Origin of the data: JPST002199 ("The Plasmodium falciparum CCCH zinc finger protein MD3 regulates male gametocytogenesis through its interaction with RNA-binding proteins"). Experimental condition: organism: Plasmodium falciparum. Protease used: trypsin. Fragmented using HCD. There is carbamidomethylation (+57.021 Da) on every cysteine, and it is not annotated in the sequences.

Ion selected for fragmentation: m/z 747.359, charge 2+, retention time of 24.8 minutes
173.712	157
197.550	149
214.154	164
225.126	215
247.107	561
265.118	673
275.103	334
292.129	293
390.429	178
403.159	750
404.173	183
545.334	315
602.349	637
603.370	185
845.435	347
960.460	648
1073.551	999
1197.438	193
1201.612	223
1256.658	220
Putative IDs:
  EYQLDNEGPSTLK (99%)
Elemental formula: C64H100N16O25
Explained intensity: 70%
Bonds covered: 6 of 12
Order taken from the database: E1-Y2, N6-E7, P9-K13
Peak labels: 545.334: y5 | 602.349: y6 | 845.435: y8 | 960.460: y9 | 1073.551: y10 | 1201.612: y11 | 275.103: b2-H2O | 403.159: b3-H2O | 265.118: a2 | 292.129: int(YQ)